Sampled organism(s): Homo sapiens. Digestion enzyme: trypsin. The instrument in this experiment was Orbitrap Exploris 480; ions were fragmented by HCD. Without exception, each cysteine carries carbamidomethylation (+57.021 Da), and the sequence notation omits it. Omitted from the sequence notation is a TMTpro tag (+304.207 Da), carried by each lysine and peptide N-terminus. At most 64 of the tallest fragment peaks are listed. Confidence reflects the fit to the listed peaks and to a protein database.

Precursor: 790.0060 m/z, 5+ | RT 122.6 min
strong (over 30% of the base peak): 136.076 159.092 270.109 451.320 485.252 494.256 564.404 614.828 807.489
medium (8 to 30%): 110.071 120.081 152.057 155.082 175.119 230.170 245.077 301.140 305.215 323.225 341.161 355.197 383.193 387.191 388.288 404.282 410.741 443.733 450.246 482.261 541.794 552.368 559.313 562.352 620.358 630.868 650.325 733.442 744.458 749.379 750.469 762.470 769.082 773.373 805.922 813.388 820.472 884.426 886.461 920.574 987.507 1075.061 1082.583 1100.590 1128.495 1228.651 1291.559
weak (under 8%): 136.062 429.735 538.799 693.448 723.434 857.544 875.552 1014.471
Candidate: SHDEITIQPGDIVMVDESQTGEPGWLGGELK (probable, 90%)
Modifications: only the fixed ones | Calculated monoisotopic mass: 3944.9963 Da | Precursor mass error: -0.7 ppm | Share of listed intensity explained: 66% | Bond coverage: 14 of 30 | Observed mass: 3944.994 Da
Ions assigned: Imm-H 110.071, int. PG 155.082, Imm-W 159.092, int. DE 245.077, int. PGD 270.109, tag ion 305.215, int. PGW 341.161, int. PGDI 383.193, b4++ 387.191, b5++ 443.733, y1 451.320, int. PGDIV 482.261, b6-H2O++ 485.252, b6++ 494.256, b7-H2O++ 541.794, y2 564.404, b8++ 614.828, y9++ 630.868, y3 693.448, y4-NH3 733.442, b11++ 749.379, y4 750.469, b4 773.373, b12++ 805.922, y5 807.489, b5 886.461, y6 920.574, b6 987.507, b7-H2O 1082.583, b7 1100.590, b8 1228.651